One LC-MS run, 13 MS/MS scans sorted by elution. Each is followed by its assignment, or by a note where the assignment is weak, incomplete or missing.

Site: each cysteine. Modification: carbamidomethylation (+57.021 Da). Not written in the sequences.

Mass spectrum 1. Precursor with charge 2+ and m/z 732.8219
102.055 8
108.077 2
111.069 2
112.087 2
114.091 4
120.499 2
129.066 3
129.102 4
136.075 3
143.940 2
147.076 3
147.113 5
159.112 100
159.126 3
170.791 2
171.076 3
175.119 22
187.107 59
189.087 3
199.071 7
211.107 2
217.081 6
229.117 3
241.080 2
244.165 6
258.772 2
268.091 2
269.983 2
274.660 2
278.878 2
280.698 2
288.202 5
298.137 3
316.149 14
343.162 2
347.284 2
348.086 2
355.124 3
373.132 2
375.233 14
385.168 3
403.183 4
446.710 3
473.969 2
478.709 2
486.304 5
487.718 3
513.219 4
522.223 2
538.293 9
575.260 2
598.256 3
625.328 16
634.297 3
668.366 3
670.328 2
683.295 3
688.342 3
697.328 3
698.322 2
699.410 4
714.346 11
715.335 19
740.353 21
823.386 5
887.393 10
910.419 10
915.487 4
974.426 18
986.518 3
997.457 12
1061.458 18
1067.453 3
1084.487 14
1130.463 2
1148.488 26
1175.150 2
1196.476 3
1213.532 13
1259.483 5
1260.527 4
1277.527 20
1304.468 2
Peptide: SVESSSM[+15.9949]DSYSLR as its M+1 isotope
Confidence: firm
Monoisotopic mass: 1462.6246 Da
Neutral mass: 1463.629 Da (M+1 peak)
What each peak is: 175.119 is y1, 288.202 is y2, 375.233 is y3, 538.293 is y4, 625.328 is y5, 740.353 is y6, 887.393 is y7, 974.426 is y8, 487.718 is y8 2+, 1061.458 is y9, 1148.488 is y10, 1277.527 is y11, 187.107 is b2, 316.149 is b3, 403.183 is b4, 910.419 is y8-CH4SO, 478.709 is y8-H2O 2+, 997.457 is y9-CH4SO, 522.223 is y9-H2O 2+, 1084.487 is y10-CH4SO, 1130.463 is y10-H2O, 1213.532 is y11-CH4SO, 298.137 is b3-H2O, 385.168 is b4-H2O, 159.112 is a2, 189.087 is int. ES-CO, 199.071 is int. ES-H2O, 211.107 is int. VE-H2O, 217.081 is int. ES, 229.117 is int. VE, 102.055 is immonium E, 112.087 is immonium R-NH3, 136.075 is immonium Y

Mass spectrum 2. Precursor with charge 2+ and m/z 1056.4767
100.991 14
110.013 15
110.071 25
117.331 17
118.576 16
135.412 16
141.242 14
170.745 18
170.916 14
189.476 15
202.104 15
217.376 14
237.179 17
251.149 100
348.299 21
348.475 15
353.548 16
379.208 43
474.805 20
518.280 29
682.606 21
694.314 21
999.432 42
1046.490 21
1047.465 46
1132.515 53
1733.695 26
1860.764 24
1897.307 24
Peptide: IHQAEDQQDEADNVEELK as its M+1 isotope
Confidence: good
Monoisotopic mass: 2109.9451 Da
Taxon: Marchantia polymorpha
Neutral mass: 2110.939 Da (M+1 peak)
What each peak is: 518.280 is y4, 1046.490 is y9, 999.432 is y17 2+, 251.149 is b2, 379.208 is b3, 694.314 is b6, 1047.465 is p-NH3 2+, 110.071 is immonium H

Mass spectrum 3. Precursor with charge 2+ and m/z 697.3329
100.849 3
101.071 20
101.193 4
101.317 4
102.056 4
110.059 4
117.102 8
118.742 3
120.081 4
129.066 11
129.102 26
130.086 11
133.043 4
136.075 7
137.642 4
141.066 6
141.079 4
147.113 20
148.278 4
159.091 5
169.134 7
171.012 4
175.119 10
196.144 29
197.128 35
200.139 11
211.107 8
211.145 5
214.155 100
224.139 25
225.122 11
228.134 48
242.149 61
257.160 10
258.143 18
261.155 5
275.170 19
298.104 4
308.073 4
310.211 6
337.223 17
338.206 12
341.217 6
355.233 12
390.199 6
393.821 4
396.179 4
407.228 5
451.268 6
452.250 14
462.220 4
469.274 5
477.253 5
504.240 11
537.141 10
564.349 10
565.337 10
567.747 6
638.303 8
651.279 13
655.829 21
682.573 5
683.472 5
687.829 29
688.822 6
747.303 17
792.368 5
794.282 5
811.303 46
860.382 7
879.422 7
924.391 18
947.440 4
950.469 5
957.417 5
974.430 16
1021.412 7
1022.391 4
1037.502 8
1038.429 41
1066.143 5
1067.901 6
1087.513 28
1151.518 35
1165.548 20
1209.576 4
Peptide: QIINICM[+15.9949]NDQK as its M+1 isotope
Confidence: firm
Monoisotopic mass: 1391.6537 Da
Taxon: Marchantia polymorpha
Neutral mass: 1392.651 Da (M+1 peak)
What each peak is: 147.113 is y1, 275.170 is y2, 390.199 is y3, 504.240 is y4, 651.279 is y5, 811.303 is y6, 924.391 is y7, 1038.429 is y8, 1151.518 is y9, 242.149 is b2, 355.233 is b3, 469.274 is b4, 129.102 is y1-H2O, 130.086 is y1-NH3, 257.160 is y2-H2O, 258.143 is y2-NH3, 747.303 is y6-CH4SO, 794.282 is y6-NH3, 974.430 is y8-CH4SO, 1021.412 is y8-NH3, 1087.513 is y9-CH4SO, 567.747 is y9-NH3 2+, 224.139 is b2-H2O, 225.122 is b2-NH3, 337.223 is b3-H2O, 338.206 is b3-NH3, 451.268 is b4-H2O, 452.250 is b4-NH3, 564.349 is b5-H2O, 565.337 is b5-NH3, 101.071 is a1, 214.155 is a2, 687.829 is p-H2O 2+, 200.139 is int. IN-CO, 228.134 is int. IN, 308.073 is int. CM[+15.9949], 341.217 is int. IIN, 537.141 is int. CM[+15.9949]ND, 133.043 is immonium C(cam)

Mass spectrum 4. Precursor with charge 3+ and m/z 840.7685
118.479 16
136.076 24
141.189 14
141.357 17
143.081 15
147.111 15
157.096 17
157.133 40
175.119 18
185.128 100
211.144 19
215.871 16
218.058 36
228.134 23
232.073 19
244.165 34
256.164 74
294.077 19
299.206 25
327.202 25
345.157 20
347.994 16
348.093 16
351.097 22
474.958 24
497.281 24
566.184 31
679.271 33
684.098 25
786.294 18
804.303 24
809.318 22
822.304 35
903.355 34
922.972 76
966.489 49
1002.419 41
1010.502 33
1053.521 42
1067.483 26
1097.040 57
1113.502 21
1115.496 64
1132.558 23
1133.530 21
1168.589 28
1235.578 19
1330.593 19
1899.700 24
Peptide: IAAASSSSPSSVATSNESTGLKELPK as its M+1 isotope
Confidence: good
Monoisotopic mass: 2518.2762 Da
Taxon: Marchantia polymorpha
Neutral mass: 2519.284 Da (M+1 peak)
What each peak is: 147.111 is y1, 244.165 is y2, 922.972 is y18 2+, 966.489 is y19 2+, 1053.521 is y21 2+, 1097.040 is y22 2+, 1132.558 is y23 2+, 185.128 is b2, 256.164 is b3, 327.202 is b4, 157.133 is a2, 299.206 is a4

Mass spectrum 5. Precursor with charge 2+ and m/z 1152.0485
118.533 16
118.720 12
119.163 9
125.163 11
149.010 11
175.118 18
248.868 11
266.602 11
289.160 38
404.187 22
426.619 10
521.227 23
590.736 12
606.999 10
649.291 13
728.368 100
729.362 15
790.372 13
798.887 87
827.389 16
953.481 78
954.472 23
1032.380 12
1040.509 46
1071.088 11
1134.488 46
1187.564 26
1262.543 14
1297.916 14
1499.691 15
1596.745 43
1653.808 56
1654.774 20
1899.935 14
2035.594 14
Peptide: FSSQAQGPPSQFSPQPQVDNR as its M+1 isotope
Confidence: firm
Monoisotopic mass: 2301.0774 Da
Neutral mass: 2302.082 Da (M+1 peak)
What each peak is: 175.118 is y1, 289.160 is y2, 404.187 is y3, 728.368 is y6, 953.481 is y8, 1040.509 is y9, 1187.564 is y10, 1499.691 is y13, 1596.745 is y14, 798.887 is y14 2+, 1653.808 is y15, 827.389 is y15 2+, 521.227 is b5, 649.291 is b6, 790.372 is y14-NH3 2+, 1654.774 is b16-NH3

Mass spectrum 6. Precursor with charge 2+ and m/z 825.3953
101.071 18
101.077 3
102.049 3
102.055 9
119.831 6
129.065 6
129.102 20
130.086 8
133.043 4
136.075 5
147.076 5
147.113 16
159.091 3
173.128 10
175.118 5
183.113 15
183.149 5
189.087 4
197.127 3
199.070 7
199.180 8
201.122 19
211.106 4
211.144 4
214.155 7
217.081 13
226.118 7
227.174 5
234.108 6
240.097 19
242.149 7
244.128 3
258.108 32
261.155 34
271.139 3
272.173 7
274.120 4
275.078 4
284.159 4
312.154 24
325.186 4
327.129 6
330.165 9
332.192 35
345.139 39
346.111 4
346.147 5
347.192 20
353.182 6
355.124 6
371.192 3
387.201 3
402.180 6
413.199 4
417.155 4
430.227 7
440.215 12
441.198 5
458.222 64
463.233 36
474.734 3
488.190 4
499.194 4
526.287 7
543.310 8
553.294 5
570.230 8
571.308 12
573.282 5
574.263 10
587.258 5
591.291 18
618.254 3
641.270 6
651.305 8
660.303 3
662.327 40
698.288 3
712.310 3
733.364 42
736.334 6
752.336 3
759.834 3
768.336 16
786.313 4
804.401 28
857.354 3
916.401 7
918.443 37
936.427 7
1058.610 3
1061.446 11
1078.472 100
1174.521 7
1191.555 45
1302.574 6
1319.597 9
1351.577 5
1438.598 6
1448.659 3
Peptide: ISEQICNAAAQMANK as its M+1 isotope
Confidence: firm
Monoisotopic mass: 1647.7709 Da
Taxon: Marchantia polymorpha
Neutral mass: 1648.776 Da (M+1 peak)
What each peak is: 147.113 is y1, 261.155 is y2, 332.192 is y3, 463.233 is y4, 591.291 is y5, 662.327 is y6, 733.364 is y7, 804.401 is y8, 918.443 is y9, 1078.472 is y10, 1191.555 is y11, 1448.659 is y13, 201.122 is b2, 330.165 is b3, 458.222 is b4, 571.308 is b5, 129.102 is y1-H2O, 130.086 is y1-NH3, 244.128 is y2-NH3, 574.263 is y5-NH3, 1061.446 is y10-NH3, 1174.521 is y11-NH3, 759.834 is y14-NH3 2+, 183.113 is b2-H2O, 312.154 is b3-H2O, 440.215 is b4-H2O, 441.198 is b4-NH3, 553.294 is b5-H2O, 173.128 is a2, 430.227 is a4, 543.310 is a5, 189.087 is int. SE-CO, 199.070 is int. SE-H2O, 214.155 is int. QI-CO, 217.081 is int. SE, 240.097 is int. EQ-H2O, 242.149 is int. QI, 258.108 is int. EQ, 271.139 is int. AAQ, 274.120 is int. IC, 275.078 is int. CN, 327.129 is int. SEQ-H2O, 345.139 is int. SEQ, 353.182 is int. EQI-H2O, 371.192 is int. EQI, 402.180 is int. QIC, 417.155 is int. CNAA, 101.071 is immonium Q, 102.055 is immonium E, 133.043 is immonium C(cam)

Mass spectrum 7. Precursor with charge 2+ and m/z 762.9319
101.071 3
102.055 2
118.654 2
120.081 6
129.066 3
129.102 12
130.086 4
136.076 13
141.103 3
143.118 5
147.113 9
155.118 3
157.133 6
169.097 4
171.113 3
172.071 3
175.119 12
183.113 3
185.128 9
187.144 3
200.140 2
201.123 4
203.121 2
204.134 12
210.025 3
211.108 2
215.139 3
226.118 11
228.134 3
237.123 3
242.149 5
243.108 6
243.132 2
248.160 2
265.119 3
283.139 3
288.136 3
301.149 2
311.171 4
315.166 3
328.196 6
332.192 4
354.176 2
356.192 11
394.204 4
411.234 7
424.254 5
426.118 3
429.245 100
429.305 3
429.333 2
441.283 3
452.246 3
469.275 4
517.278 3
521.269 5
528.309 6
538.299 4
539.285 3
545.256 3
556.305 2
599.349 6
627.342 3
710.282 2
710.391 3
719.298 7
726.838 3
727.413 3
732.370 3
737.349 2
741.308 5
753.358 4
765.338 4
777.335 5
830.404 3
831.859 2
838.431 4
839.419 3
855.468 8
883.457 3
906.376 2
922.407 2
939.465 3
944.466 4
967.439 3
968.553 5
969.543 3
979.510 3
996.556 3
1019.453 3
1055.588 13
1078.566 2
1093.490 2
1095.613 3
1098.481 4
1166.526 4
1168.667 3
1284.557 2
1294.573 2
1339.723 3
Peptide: IAGNLSLQQAVPQGK as its M+1 isotope
Confidence: firm
Monoisotopic mass: 1522.8467 Da
Taxon: Marchantia polymorpha
Neutral mass: 1523.849 Da (M+1 peak)
What each peak is: 147.113 is y1, 204.134 is y2, 332.192 is y3, 429.245 is y4, 528.309 is y5, 599.349 is y6, 727.413 is y7, 855.468 is y8, 968.553 is y9, 1055.588 is y10, 1168.667 is y11, 1339.723 is y13, 185.128 is b2, 242.149 is b3, 356.192 is b4, 469.275 is b5, 556.305 is b6, 996.556 is b10, 1095.613 is b11, 129.102 is y1-H2O, 130.086 is y1-NH3, 315.166 is y3-NH3, 411.234 is y4-H2O, 838.431 is y8-NH3, 452.246 is b5-NH3, 538.299 is b6-H2O, 539.285 is b6-NH3, 979.510 is b10-NH3, 157.133 is a2, 328.196 is a4, 441.283 is a5, 129.066 is int. AG, 143.118 is int. AV-CO, 171.113 is int. AV, 172.071 is int. GN, 183.113 is int. LS-H2O, 200.140 is int. NL-CO, 201.123 is int. LS, 226.118 is int. PQ, 228.134 is int. NL, 243.108 is int. AGN, 283.139 is int. PQG, 101.071 is immonium Q

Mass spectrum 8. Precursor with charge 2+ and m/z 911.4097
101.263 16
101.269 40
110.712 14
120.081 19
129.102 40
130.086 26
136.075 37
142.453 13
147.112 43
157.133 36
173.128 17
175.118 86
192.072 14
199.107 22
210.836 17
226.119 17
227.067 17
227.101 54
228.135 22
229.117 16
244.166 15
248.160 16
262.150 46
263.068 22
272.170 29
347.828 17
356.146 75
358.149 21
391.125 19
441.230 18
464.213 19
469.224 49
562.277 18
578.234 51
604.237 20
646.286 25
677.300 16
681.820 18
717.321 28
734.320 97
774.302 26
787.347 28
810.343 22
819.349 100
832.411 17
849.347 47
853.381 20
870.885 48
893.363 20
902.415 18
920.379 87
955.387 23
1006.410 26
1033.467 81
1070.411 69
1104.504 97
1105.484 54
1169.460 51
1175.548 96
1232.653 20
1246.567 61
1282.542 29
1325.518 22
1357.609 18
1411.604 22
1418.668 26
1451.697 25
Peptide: ALDM[+15.9949]QAAALADGVGGCER as its M+1 isotope
Confidence: fair
Close rivals: ALDM[+15.9949]Q[+0.9840]AAALADGVGGCER - speculative
Taxon: Marchantia polymorpha
Neutral mass: 1820.805 Da (M+1 peak)
What each peak is for the leading candidate: 175.118 is y1, 578.234 is y5, 677.300 is y6, 734.320 is y7, 849.347 is y8, 920.379 is y9, 1033.467 is y10, 1104.504 is y11, 1175.548 is y12, 1246.567 is y13, 646.286 is b6, 717.321 is b7, 1357.609 is y14-NH3, 810.343 is y16-NH3 2+, 157.133 is a2, 391.125 is int. DM[+15.9949]Q

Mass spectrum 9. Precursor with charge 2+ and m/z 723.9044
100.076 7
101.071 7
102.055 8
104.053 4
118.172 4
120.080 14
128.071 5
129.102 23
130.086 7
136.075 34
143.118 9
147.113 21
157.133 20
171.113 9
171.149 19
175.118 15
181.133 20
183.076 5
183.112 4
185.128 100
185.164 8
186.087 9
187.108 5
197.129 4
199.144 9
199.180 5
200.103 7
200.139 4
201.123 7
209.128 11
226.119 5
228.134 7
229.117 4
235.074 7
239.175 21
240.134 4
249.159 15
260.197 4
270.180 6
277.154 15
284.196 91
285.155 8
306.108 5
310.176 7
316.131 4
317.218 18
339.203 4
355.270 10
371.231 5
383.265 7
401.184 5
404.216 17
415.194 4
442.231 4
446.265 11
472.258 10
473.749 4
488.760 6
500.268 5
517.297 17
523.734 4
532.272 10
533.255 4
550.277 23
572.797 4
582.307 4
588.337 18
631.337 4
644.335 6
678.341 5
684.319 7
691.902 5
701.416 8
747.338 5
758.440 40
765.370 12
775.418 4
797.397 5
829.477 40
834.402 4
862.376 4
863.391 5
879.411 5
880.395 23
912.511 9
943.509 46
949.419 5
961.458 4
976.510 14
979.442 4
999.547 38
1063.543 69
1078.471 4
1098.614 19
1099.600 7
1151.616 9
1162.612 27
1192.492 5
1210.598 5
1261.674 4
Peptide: LAVVSM[+15.9949]AGLAAEGLK as its M+1 isotope
Confidence: firm
Monoisotopic mass: 1444.7960 Da
Neutral mass: 1445.794 Da (M+1 peak)
What each peak is: 147.113 is y1, 260.197 is y2, 317.218 is y3, 517.297 is y5, 588.337 is y6, 701.416 is y7, 758.440 is y8, 829.477 is y9, 976.510 is y10, 488.760 is y10 2+, 1063.543 is y11, 532.272 is y11 2+, 1162.612 is y12, 1261.674 is y13, 631.337 is y13 2+, 185.128 is b2, 284.196 is b3, 383.265 is b4, 129.102 is y1-H2O, 130.086 is y1-NH3, 500.268 is y5-NH3, 912.511 is y10-CH4SO, 999.547 is y11-CH4SO, 1098.614 is y12-CH4SO, 157.133 is a2, 355.270 is a4, 143.118 is int. AV-CO, 171.113 is int. AV, 171.149 is int. VV-CO, 187.108 is int. VS, 199.144 is int. VV, 235.074 is int. SM[+15.9949], 270.180 is int. AVV, 102.055 is immonium E, 104.053 is immonium M

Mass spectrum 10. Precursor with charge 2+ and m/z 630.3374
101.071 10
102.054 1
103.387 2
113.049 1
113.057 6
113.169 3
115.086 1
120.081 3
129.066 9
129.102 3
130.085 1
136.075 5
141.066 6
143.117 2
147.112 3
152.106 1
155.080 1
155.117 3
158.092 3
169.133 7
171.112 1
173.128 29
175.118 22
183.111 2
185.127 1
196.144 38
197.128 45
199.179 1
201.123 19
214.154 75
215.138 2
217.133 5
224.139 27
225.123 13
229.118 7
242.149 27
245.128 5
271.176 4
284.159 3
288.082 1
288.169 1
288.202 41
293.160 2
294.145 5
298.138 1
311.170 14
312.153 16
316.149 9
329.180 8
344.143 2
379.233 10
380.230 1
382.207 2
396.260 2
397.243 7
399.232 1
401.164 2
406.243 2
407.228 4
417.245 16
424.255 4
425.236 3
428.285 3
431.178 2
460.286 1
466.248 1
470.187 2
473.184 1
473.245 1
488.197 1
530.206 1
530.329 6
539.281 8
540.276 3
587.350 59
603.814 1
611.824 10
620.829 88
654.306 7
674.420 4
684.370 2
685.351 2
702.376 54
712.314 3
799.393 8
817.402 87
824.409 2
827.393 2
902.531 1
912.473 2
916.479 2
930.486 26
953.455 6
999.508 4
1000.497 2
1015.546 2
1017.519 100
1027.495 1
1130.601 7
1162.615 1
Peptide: QLSLDDGLELR as its M+1 isotope
Confidence: firm
Monoisotopic mass: 1257.6565 Da
Neutral mass: 1258.660 Da (M+1 peak)
What each peak is: 175.118 is y1, 288.202 is y2, 417.245 is y3, 530.329 is y4, 587.350 is y5, 702.376 is y6, 817.402 is y7, 930.486 is y8, 1017.519 is y9, 1130.601 is y10, 242.149 is b2, 329.180 is b3, 158.092 is y1-NH3, 271.176 is y2-NH3, 399.232 is y3-H2O, 684.370 is y6-H2O, 685.351 is y6-NH3, 799.393 is y7-H2O, 912.473 is y8-H2O, 999.508 is y9-H2O, 1000.497 is y9-NH3, 224.139 is b2-H2O, 225.123 is b2-NH3, 311.170 is b3-H2O, 312.153 is b3-NH3, 424.255 is b4-H2O, 425.236 is b4-NH3, 539.281 is b5-H2O, 654.306 is b6-H2O, 712.314 is b7-NH3, 824.409 is b8-H2O, 953.455 is b9-H2O, 101.071 is a1, 214.154 is a2, 620.829 is p-H2O 2+, 143.117 is int. GL-CO, 171.112 is int. GL, 173.128 is int. LS-CO, 183.111 is int. LS-H2O, 201.123 is int. LS, 229.118 is int. LD, 288.082 is int. DDG, 298.138 is int. SLD-H2O, 316.149 is int. SLD, 344.143 is int. LDD, 401.164 is int. LDDG, 431.178 is int. SLDD, 102.054 is immonium E

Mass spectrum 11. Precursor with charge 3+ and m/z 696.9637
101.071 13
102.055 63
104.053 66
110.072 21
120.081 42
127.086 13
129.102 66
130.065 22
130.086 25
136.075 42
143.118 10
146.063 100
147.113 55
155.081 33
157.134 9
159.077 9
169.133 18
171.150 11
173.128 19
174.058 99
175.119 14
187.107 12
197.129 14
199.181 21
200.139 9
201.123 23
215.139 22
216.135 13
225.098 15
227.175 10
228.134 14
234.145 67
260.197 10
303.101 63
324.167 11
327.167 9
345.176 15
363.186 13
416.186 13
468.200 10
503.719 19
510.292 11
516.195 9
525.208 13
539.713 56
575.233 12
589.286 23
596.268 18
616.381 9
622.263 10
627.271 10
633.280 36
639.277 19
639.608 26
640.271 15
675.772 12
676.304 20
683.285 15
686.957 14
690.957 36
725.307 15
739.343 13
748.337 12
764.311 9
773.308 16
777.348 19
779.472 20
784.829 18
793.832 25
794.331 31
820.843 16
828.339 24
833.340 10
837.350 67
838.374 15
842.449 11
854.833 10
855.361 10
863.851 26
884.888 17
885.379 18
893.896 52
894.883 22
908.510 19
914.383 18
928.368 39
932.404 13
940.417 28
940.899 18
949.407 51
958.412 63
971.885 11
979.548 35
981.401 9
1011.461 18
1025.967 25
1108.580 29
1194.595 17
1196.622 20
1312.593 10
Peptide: MELS[+79.9663]HVVSDAYTSPEESK
Confidence: tentative
Close rivals: MELSHVVS[+79.9663]DAYTSPEESK - speculative
Neutral mass: 2087.869 Da
What each peak is for the leading candidate: 147.113 is y1, 234.145 is y2, 363.186 is y3, 589.286 is y5, 676.304 is y6, 777.348 is y7, 940.417 is y8, 1011.461 is y9, 1312.593 is y12, 539.713 is b9 2+, 575.233 is b10 2+, 863.851 is b15 2+, 928.368 is b16 2+, 971.885 is b17 2+, 129.102 is y1-H2O, 130.086 is y1-NH3, 216.135 is y2-H2O, 345.176 is y3-H2O, 854.833 is b15-H2O 2+, 690.957 is p-H2O 3+, 102.055 is immonium E, 104.053 is immonium M, 110.072 is immonium H, 136.075 is immonium Y

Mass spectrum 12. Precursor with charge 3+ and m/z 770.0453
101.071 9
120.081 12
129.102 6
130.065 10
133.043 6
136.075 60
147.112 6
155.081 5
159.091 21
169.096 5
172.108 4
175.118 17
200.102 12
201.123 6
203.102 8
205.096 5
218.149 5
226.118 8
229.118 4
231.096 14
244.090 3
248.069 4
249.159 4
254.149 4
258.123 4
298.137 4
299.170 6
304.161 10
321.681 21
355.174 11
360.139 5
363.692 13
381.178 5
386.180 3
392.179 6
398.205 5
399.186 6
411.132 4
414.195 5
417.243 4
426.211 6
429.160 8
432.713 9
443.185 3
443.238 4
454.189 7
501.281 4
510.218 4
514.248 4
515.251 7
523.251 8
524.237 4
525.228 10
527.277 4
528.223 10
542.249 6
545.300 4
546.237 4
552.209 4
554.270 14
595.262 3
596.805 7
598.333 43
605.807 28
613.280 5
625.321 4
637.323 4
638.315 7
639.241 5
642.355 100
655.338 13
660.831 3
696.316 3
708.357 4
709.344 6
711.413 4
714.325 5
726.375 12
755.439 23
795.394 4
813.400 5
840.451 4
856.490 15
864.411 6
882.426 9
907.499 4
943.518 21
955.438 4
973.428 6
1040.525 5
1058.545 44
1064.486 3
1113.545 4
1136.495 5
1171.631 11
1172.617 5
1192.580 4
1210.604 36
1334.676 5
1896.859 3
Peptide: QAVDGALASCYLDSTLPQIER as its M+1 isotope
Confidence: firm
Monoisotopic mass: 2306.1213 Da
Neutral mass: 2307.114 Da (M+1 peak)
What each peak is: 175.118 is y1, 304.161 is y2, 417.243 is y3, 545.300 is y4, 642.355 is y5, 321.681 is y5 2+, 755.439 is y6, 856.490 is y7, 943.518 is y8, 1058.545 is y9, 1171.631 is y10, 1334.676 is y11, 200.102 is b2, 299.170 is b3, 414.195 is b4, 542.249 is b6, 655.338 is b7, 726.375 is b8, 813.400 is b9, 973.428 is b10, 1136.495 is b11, 625.321 is y5-NH3, 1040.525 is y9-H2O, 454.189 is b5-NH3, 524.237 is b6-H2O, 525.228 is b6-NH3, 637.323 is b7-H2O, 638.315 is b7-NH3, 708.357 is b8-H2O, 709.344 is b8-NH3, 795.394 is b9-H2O, 955.438 is b10-H2O, 101.071 is a1, 172.108 is a2, 201.123 is int. LD-CO, 226.118 is int. PQ, 229.118 is int. LD, 244.090 is int. DGA, 248.069 is int. SC, 392.179 is int. YLD, 411.132 is int. SCY, 552.209 is int. CYLD, 133.043 is immonium C(cam), 136.075 is immonium Y

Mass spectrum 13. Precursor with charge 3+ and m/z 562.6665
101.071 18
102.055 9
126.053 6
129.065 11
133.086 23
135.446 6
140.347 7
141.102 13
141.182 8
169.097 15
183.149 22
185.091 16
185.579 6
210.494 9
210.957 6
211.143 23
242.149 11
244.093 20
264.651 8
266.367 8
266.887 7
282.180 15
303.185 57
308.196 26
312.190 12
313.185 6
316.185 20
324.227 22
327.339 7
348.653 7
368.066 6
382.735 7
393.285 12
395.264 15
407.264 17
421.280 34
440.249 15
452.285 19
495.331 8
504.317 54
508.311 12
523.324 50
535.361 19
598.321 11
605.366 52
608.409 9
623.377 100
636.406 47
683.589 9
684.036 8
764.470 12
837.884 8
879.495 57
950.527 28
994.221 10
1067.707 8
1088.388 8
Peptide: APILGALQDALPPILTT[-18.0106]
Confidence: fair
Close rivals: APILGALQDALPPILT[-18.0106]T - speculative
Neutral mass: 1684.978 Da
What each peak is for the leading candidate: 102.055 is y1, 316.185 is y3, 623.377 is y6, 169.097 is b2, 282.180 is b3, 395.264 is b4, 452.285 is b5, 523.324 is b6, 636.406 is b7, 764.470 is b8, 879.495 is b9, 950.527 is b10, 185.091 is y2-H2O, 508.311 is y5-H2O, 605.366 is y6-H2O, 141.102 is a2, 495.331 is a6, 608.409 is a7, 129.065 is int. GA, 183.149 is int. PI-CO, 211.143 is int. PI, 242.149 is int. LQ, 244.093 is int. QD, 308.196 is int. LPP, 313.185 is int. ALQ, 324.227 is int. PIL, 421.280 is int. LPPI, 101.071 is immonium Q

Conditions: The sample derives from Marchantia polymorpha. The study compares Marchantia polymorpha knock-down mutants of the FERONIA homolog (Mpfer-1) and the MARIS homolog (Mpmri-1) with wild-type Tak-1 and Tak-2 by transcriptomics and proteomics. It asks how these cell wall integrity components regulate defense and abscisic acid responses. Sample conditions: run type: fraction series; material: thallus with rhizoids; pooled conditions: Tak-1, Tak-2, Mpfer-1, Mpmri-1; extract: strong cation exchange fractionation; fraction: SCX fraction 5. Enzyme: trypsin. How were the spectra acquired? On Q Exactive Plus, using HCD.